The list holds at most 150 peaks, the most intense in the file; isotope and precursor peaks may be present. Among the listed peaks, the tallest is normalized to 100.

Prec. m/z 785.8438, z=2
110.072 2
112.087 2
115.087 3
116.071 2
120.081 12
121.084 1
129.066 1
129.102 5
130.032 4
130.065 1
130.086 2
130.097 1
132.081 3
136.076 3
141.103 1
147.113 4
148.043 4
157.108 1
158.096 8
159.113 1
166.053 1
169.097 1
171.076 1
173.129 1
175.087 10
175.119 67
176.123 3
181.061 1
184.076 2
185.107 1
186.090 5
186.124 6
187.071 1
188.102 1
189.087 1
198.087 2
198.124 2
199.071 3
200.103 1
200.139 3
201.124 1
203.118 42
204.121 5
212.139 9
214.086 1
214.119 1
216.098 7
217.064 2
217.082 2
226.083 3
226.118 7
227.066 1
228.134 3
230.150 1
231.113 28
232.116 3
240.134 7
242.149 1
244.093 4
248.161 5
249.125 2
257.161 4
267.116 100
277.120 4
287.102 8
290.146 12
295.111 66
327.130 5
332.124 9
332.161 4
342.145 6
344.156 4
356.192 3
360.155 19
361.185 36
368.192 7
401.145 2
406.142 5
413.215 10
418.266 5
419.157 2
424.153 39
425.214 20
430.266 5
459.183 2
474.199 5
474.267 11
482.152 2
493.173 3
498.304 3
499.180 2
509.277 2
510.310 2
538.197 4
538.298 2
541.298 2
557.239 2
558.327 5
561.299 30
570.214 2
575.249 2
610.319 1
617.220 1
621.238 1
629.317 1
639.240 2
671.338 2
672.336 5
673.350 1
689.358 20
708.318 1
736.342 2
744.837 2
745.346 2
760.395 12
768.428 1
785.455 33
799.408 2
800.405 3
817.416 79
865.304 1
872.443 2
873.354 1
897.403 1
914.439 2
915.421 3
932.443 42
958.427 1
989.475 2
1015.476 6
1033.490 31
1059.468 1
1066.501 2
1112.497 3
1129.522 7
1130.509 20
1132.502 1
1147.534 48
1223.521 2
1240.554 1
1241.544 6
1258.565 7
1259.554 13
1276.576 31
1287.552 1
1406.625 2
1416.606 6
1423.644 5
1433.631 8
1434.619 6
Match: M[Oxidation]FENTDGAQSIADR
Estimated probability: 99%
Also possible: none
Mods: oxidation on M1; Chemical formula: C63H99N19O26S; Monoisotopic mass: 1569.6729 Da; Explained intensity: 69%; Observed mass: 1569.673 Da; Residues whose order the peaks leave open: none
Fragment assignments: a2 267.116 | y8 817.416 | y1 175.119 | b2 295.111 | y11 1147.534 | y9 932.443 | b3 424.153 | y3 361.185 | y10 1033.490 | y12 1276.576 | y5 561.299 | b2-64 231.113 | y6 689.358 | y11-17 1130.509 | b3-64 360.155 | y12-17 1259.554 | y2 290.146 | Imm-F 120.081 | y7 760.395 | y4 474.267 | internal NT 216.098 | y12-18 1258.565 | y11-18 1129.522 | y10-18 1015.476 | y13 1423.644 | y6-17 672.336 | b3-18 406.142 | b4-64 474.199 | y3-17 344.156 | internal FE 277.120 | internal EN 244.093 | b4 538.197 | internal EN-18 226.083 | y1+i 176.123 | b2-64+i 232.116 | y9-17 915.421 | internal TD-18 199.071 | internal TD 217.082 | internal FE-28 249.125 | y13-17 1406.625 | internal NT-18 198.087 | b5 639.240 | Imm-R-17 112.087 | y8-18 799.408 | y9-18 914.439 | b5-64 575.249 | y1-18 157.108 | internal GA 129.066 | internal SI 201.124 | internal NT-28 188.102 | internal SI-28 173.129 | internal AD 187.071 | b8-17 865.304 | internal TD-28 189.087 | b5-18 621.238 | internal AQ 200.103 | Imm-F+i 121.084

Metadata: Species in the dataset: Spodoptera frugiperda and Trichoplusia ni. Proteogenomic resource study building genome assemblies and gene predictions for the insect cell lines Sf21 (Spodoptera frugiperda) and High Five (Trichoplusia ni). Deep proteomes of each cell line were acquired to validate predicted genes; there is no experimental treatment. Conditions of this sample: strain: Sf21; material: cells; extract: tryptic peptides, high pH reversed-phase prefractionated; method: MaxQuant Andromeda peak list, HCD FTMS. Proteins were digested with trypsin. Processing: isotope clusters collapsed and converted to charge 1; other peaks left as measured.